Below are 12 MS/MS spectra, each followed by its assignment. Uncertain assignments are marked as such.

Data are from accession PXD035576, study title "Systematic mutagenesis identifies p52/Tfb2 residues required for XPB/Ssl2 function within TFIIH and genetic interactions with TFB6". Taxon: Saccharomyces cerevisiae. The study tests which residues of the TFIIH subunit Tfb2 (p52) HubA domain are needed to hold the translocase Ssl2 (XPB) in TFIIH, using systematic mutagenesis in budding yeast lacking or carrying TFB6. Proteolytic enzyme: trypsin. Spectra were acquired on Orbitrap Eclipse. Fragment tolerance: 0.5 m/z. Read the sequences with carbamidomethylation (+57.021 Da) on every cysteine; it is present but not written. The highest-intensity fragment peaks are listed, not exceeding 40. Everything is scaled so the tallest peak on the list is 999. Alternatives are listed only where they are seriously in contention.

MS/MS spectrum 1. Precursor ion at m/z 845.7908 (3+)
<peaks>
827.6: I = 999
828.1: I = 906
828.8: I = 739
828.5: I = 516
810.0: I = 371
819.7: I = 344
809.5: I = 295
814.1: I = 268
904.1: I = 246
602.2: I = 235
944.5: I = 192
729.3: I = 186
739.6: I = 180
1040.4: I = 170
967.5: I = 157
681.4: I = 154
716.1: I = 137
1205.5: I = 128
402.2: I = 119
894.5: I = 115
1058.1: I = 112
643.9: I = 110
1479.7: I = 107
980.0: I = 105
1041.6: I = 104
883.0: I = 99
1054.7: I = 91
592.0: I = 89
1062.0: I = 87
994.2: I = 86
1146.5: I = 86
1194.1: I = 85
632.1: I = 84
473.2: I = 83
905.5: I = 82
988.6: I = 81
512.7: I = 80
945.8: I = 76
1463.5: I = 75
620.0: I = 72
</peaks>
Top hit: FILELIETVYEEILDLEANLR
Assignment confidence: 90%
Chemical formula: C117H187N25O37; Calculated monoisotopic mass: 2534.3520 Da; Error: -0.6 ppm; Bonds covered: 6 of 20; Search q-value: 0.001; Protein: Deadenylation-dependent mRNA-decapping factor PAT1 (PAT1, P25644); Species: Saccharomyces cerevisiae
Peak identities:
ion	m/z
y3	402.2
y4	473.2
y5	602.2
b6	729.3
y12^2	739.6
y15^2	904.1
b16^2	967.5
b12	1479.7

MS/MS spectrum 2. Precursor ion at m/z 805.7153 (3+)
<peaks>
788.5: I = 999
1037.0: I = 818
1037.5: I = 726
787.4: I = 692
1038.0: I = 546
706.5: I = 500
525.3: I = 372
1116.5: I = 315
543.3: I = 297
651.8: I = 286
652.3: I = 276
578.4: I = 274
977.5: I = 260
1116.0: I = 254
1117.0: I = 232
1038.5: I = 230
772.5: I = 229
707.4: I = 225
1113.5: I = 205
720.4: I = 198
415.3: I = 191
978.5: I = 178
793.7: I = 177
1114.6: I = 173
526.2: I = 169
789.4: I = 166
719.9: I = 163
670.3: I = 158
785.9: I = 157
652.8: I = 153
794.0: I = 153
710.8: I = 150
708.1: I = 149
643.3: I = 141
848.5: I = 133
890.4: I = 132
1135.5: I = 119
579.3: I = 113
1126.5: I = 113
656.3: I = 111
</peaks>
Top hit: ALGTPTDRDWPEVSSFMTYNK
Assignment confidence: 90%
Chemical formula: C107H159N27O35S; Calculated monoisotopic mass: 2414.1213 Da; Error: +1.2 ppm; Bonds covered: 8 of 20; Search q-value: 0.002; Protein: Serine/threonine-protein kinase KIN28 (KIN28, P06242); Species: Saccharomyces cerevisiae
Peak identities:
ion	m/z
y4	525.3
y4 iso1	526.2
y11^2	651.8
y5 or b7	656.3
b12^2	670.3
b13-18^2	710.8
b13^2	719.9
y7	890.4
y8	977.5
y8 iso1	978.5
y17^2	1037.0
b10	1113.5
b10 iso1	1114.6
y19^2	1116.5
b20^2	1135.5

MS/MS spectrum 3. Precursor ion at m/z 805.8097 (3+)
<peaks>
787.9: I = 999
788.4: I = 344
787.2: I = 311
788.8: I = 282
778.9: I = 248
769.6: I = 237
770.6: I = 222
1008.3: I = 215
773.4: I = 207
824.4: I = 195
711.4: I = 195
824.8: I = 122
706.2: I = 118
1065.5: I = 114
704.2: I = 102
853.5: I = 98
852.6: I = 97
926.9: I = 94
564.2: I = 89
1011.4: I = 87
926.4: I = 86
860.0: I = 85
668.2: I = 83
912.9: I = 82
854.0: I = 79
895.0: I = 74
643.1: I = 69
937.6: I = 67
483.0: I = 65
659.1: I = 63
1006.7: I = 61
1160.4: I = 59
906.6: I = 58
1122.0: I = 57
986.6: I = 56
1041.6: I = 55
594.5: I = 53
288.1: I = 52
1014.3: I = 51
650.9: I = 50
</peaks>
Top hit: ISNLTVINGVPIWALIFYLLR
Assignment confidence: 90%
Chemical formula: C118H187N27O27; Calculated monoisotopic mass: 2414.4090 Da; Error: -0.7 ppm; Bonds covered: 8 of 20; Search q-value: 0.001; Protein: Nucleoporin NIC96 (NIC96, P34077); Species: Saccharomyces cerevisiae
Peak identities:
ion	m/z
y2	288.1
y4	564.2
b13^2	704.2
y5	711.4
b15-18^2	787.2
y6	824.4
b16^2	853.5
y15^2	895.0
b17^2	926.9
y7	937.6
b18^2 or y8	1008.3
b10	1011.4

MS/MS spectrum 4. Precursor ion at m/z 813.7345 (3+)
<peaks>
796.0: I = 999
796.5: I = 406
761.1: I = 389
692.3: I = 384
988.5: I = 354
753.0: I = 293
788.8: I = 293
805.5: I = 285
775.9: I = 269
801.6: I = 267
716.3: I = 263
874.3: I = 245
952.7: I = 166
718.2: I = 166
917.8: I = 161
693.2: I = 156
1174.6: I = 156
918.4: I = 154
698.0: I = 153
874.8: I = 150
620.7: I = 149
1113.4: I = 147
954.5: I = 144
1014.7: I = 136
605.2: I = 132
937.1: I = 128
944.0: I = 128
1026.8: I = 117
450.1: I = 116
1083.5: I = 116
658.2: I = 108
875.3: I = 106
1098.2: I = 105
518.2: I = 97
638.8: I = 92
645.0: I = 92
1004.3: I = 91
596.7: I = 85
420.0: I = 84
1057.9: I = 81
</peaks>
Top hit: QANGNFDIANEFISILSSANGTR
Assignment confidence: 90%
Chemical formula: C104H163N31O37; Calculated monoisotopic mass: 2438.1826 Da; Error: -0.4 ppm; Bonds covered: 8 of 22; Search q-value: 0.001; Protein: Nucleoporin NIC96 (NIC96, P34077); Species: Saccharomyces cerevisiae
Peak identities:
ion	m/z
y5	518.2
y6	605.2
y7	692.3
y7 iso1	693.2
y13^2	698.0
b13^2	718.2
b14^2	761.1
y8	805.5
b16^2	874.3
b17^2	917.8
b11	1174.6

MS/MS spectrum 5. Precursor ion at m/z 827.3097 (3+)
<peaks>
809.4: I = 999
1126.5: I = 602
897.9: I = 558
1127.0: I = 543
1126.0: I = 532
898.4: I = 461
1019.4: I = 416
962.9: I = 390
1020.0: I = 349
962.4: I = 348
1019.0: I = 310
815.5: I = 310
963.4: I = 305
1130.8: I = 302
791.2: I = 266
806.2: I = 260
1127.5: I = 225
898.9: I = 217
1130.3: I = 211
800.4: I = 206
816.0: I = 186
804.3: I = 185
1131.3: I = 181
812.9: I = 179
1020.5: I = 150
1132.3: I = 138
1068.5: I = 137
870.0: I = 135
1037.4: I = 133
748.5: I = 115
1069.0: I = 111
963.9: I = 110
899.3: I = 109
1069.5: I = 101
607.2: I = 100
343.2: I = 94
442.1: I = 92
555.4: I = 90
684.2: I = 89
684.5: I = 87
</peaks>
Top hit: no confident match

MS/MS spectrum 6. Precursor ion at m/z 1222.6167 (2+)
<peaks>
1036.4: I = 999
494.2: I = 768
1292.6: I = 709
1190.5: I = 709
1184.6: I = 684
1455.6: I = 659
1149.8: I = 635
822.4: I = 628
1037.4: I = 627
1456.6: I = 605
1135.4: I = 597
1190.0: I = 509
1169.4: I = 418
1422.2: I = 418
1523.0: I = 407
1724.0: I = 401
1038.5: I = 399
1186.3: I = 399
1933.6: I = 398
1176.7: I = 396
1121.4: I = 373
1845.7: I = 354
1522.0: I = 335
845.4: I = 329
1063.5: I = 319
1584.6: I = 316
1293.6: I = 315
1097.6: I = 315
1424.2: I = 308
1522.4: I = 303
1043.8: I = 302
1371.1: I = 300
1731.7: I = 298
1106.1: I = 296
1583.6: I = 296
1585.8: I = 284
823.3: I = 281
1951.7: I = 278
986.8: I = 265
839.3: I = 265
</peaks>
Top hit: MNILQNFQYNDQINTIFLSK
Assignment confidence: 90%
Chemical formula: C110H170N28O33S; Calculated monoisotopic mass: 2443.2206 Da; Error: -0.7 ppm; Bonds covered: 7 of 19; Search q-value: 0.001; Protein: General transcription and DNA repair factor IIH helicase/translocase subunit XPB/SSL2 (SSL2, Q00578); Species: Saccharomyces cerevisiae
Peak identities:
ion	m/z
y4	494.2
y7	822.4
y7 iso1	823.3
y16^2	986.8
y9	1063.5
b9-17	1135.4
y11	1292.6
y11 iso1	1293.6
y12	1455.6
y12 iso1	1456.6
y13	1583.6
y13 iso1	1584.6

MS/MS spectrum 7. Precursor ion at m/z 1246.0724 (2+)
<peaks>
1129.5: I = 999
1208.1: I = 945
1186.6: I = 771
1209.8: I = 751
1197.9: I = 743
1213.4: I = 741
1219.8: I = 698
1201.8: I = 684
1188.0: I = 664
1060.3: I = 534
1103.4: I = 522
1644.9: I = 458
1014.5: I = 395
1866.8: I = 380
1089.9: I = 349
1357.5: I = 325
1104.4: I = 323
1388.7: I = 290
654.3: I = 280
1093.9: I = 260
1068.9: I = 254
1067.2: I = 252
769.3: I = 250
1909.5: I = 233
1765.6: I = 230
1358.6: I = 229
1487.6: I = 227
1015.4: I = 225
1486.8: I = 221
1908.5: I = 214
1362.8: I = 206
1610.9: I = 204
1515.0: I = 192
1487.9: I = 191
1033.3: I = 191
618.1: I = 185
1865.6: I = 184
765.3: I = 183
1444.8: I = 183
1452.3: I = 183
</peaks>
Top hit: YFEWTDYEDLDNMDAPLIIK
Assignment confidence: 90%
Chemical formula: C115H163N23O37S; Calculated monoisotopic mass: 2490.1301 Da; Error: +0.1 ppm; Bonds covered: 8 of 19; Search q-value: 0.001; Protein: Superkiller protein 3 (SKI3, P17883); Species: Saccharomyces cerevisiae
Peak identities:
ion	m/z
y6	654.3
y7	769.3
y9	1014.5
y9 iso1	1015.4
y10	1129.5
y12	1357.5
y12 iso1	1358.6
y13	1486.8
y16	1865.6
b15	1908.5
b15 iso1	1909.5

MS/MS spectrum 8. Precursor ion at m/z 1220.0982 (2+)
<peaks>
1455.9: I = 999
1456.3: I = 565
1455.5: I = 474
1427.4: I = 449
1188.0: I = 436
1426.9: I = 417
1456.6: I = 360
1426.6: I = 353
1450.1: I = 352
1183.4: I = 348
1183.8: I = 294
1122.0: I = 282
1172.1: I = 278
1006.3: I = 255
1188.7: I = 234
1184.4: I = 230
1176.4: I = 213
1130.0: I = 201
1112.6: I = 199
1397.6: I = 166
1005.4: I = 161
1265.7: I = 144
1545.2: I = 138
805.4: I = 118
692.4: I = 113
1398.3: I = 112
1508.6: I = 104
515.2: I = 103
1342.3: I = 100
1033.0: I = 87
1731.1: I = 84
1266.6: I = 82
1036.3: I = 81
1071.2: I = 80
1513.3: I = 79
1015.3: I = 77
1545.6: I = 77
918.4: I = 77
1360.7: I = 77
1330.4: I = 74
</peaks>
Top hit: QANGNFDIANEFISILSSANGTR
Assignment confidence: 90%
Chemical formula: C104H163N31O37; Calculated monoisotopic mass: 2438.1826 Da; Error: -0.3 ppm; Bonds covered: 6 of 22; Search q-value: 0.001; Protein: Nucleoporin NIC96 (NIC96, P34077); Species: Saccharomyces cerevisiae
Peak identities:
ion	m/z
y7	692.4
y8	805.4
y9	918.4
y10	1005.4
y12	1265.7
y12 iso1	1266.6
y14	1508.6

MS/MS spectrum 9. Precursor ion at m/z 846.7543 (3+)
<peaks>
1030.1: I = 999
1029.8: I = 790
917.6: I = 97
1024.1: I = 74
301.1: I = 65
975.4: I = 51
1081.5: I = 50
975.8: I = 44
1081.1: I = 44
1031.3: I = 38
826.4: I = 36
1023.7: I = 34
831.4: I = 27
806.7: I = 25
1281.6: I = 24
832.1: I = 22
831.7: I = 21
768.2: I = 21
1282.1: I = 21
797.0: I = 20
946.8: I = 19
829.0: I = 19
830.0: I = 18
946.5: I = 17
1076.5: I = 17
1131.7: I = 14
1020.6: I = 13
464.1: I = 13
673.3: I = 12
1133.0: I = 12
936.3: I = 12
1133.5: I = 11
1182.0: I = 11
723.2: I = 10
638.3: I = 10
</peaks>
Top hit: no reliable match

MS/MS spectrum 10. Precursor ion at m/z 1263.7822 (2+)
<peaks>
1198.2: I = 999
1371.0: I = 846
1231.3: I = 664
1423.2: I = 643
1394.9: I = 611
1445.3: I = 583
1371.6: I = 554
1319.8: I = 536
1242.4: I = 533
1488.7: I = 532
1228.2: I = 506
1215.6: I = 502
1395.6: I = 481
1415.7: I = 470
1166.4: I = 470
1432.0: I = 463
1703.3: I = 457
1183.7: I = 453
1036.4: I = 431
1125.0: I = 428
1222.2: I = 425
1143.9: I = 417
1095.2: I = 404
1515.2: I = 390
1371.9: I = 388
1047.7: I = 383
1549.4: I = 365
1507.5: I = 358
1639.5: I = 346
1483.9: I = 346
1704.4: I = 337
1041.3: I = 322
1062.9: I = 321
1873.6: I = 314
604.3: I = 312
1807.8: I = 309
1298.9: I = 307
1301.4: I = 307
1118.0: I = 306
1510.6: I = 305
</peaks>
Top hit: no confident match

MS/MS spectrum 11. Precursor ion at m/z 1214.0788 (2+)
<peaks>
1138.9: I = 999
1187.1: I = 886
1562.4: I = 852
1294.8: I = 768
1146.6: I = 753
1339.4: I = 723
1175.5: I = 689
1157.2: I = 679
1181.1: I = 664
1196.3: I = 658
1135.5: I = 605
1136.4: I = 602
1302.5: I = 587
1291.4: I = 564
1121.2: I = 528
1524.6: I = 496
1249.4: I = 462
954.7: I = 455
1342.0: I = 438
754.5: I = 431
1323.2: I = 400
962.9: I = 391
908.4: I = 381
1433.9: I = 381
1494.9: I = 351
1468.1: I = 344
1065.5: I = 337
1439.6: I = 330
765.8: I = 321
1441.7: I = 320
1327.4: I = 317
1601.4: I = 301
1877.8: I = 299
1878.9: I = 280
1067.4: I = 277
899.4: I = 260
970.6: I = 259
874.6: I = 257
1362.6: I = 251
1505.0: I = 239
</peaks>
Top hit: (ac)-SEYQPSLFALNPMGFSPLDGSK
Assignment confidence: 60%
Peak identities:
ion	m/z
b9	1065.5
y11	1135.5
y12	1249.4
y13	1362.6
y14	1433.9
y18	1877.8
y18 iso1	1878.9

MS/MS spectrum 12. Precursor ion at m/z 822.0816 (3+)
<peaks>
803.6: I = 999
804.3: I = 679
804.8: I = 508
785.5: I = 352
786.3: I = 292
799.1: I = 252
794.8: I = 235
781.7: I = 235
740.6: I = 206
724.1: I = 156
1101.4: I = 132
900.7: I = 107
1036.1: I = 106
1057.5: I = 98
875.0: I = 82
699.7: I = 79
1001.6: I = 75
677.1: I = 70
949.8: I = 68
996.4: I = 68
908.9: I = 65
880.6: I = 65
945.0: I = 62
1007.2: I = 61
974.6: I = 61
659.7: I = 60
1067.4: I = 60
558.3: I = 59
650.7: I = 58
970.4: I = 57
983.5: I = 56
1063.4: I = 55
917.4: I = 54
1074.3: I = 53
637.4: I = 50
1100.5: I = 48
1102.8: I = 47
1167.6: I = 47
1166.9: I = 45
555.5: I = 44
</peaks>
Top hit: no reliable match